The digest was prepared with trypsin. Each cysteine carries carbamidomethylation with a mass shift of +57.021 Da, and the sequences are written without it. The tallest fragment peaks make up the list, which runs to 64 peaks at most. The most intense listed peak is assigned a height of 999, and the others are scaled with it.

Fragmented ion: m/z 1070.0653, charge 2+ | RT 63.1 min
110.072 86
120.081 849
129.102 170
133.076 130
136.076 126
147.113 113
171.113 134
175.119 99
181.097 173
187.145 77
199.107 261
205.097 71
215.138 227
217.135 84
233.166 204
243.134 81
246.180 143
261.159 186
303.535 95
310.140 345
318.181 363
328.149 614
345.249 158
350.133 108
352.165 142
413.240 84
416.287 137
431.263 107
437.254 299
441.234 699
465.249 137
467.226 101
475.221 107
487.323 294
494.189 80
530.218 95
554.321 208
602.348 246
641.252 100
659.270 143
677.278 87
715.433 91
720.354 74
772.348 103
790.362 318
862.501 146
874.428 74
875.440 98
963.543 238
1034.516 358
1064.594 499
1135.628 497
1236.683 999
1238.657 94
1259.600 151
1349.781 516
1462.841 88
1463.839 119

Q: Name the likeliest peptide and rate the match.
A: SDFPTELITATTFIDAAVVK (firm, 99%)

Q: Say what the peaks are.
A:
120.081 → Imm-F
129.102 → y(1)-H2O
147.113 → y(1)
171.113 → AV internal
181.097 → PT-H2O internal
187.145 → IT-CO internal
199.107 → PT internal
215.138 → IT internal
233.166 → FI-CO internal
243.134 → EL internal
246.180 → y(2)
261.159 → FI internal
310.140 → PTE-H2O internal
328.149 → PTE internal
345.249 → y(3)
350.133 → b(3)
416.287 → y(4)
441.234 → PTEL internal
475.221 → FPTE internal
487.323 → y(5)
530.218 → b(5)-H2O
554.321 → PTELI internal
602.348 → y(6)
659.270 → b(6)-H2O
677.278 → b(6)
715.433 → y(7)
772.348 → b(7)-H2O
790.362 → b(7)
862.501 → y(8)
963.543 → y(9)
1064.594 → y(10)
1135.628 → y(11)
1236.683 → y(12)
1259.600 → b(12)-H2O
1349.781 → y(13)
1462.841 → y(14)
1463.839 → y(14) M+1

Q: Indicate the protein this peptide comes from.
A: Germin-like protein (25486501, I3ST27, Medicago truncatula), residues 181 to 200 (not unique: other genes encoding it, 1).

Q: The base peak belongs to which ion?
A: The peak at m/z 1236.683 is the ion y(12), which here means the last 12 residues (TATTFIDAAVVK), charge 1+.

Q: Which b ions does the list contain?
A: b3, b6 and b7.

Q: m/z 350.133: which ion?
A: Assignment for m/z 350.133: b(3), i.e. the first 3 residues (SDF), charge 1+.